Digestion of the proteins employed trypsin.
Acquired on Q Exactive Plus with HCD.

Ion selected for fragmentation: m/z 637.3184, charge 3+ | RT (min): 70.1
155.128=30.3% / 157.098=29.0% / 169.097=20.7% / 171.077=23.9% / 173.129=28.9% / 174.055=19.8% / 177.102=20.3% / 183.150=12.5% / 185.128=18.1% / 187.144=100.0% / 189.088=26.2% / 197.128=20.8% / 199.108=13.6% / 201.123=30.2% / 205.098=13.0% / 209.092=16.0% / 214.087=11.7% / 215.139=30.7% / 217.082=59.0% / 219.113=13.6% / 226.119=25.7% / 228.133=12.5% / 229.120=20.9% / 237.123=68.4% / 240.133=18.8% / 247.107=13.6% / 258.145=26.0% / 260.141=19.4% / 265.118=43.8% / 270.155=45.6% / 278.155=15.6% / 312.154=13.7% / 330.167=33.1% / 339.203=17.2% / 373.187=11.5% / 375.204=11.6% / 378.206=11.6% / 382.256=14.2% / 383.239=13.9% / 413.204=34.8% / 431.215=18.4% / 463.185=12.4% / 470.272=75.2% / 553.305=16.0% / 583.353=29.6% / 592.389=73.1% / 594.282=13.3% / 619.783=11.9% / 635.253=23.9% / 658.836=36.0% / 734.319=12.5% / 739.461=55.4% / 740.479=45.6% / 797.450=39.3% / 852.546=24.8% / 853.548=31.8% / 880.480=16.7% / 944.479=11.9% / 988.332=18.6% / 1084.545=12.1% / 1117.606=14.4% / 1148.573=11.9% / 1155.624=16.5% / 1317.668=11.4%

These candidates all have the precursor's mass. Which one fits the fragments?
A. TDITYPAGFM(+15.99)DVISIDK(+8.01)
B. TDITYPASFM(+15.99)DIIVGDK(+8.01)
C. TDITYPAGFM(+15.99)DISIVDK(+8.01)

Best fit: A

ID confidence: 0.99
Explained peaks: 155.128: y1 | 189.088: a2 | 217.082: b2 | 226.119: int(PAG) | 270.155: y2 | 312.154: b3-H2O | 330.167: b3 | 373.187: int(PAGF) | 378.206: int(ITY) | 383.239: y3 | 413.204: b4-H2O | 431.215: b4 | 470.272: y4 | 583.353: y5 | 594.282: b5 | 635.253: int(PAGFM(+15.99)D) | 658.836: y12(2+) | 797.450: y7 | 944.479: y8 | 1148.573: y10